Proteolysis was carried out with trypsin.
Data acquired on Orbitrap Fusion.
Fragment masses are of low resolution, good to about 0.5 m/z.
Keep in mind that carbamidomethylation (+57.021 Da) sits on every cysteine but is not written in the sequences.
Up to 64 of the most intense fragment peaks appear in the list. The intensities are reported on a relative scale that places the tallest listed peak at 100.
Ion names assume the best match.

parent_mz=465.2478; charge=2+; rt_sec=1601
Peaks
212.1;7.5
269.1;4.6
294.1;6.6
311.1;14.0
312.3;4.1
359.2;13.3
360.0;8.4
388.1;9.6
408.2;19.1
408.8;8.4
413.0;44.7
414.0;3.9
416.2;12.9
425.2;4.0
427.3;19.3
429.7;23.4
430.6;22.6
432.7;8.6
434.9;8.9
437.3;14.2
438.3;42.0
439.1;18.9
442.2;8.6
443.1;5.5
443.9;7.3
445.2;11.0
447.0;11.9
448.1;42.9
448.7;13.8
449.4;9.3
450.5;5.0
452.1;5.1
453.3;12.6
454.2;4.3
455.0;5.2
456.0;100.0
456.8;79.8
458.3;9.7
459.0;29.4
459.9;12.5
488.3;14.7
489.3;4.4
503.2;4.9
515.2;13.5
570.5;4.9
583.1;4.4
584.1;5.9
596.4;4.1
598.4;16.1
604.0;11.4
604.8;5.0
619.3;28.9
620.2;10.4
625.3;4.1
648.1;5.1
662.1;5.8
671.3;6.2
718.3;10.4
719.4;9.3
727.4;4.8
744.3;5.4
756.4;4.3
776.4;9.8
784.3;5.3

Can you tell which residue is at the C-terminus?
The residue is arginine (R).

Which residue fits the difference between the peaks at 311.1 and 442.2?
For a gap of 131.1, the match is methionine (M), with residue mass 131.0.

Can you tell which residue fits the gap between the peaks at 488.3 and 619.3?
gap=131.0; residue=methionine (M); residue mass=131.0

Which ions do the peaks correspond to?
[(359.2, "y(3)"), (488.3, "y(4)"), (619.3, "y(5)"), (718.3, "y(6)"), (408.2, "y(7)^2+"), (212.1, "b(2)"), (311.1, "b(3)"), (442.2, "b(4)"), (294.1, "b(3)-NH3"), (425.2, "b(4)-NH3"), (625.3, "b(6)-NH3"), (727.4, "a(7)"), (456.0, "p-H2O^2+"), (489.3, "y(4) iso1"), (620.2, "y(5) iso1")]

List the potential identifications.
NPVMEALR
Confidence in the match: secure, 98%

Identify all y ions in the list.
y3, y4, y5, y6 and y7.

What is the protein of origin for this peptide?
23S rRNA (Guanosine(2251)-2'-O)-methyltransferase RlmB (rlmB, A0ABT5USK0), residues 49 to 56 (not unique: other genes encoding it, 2).

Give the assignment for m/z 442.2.
What appears at m/z 442.2 is b(4), namely the first 4 residues (NPVM), charge 1+.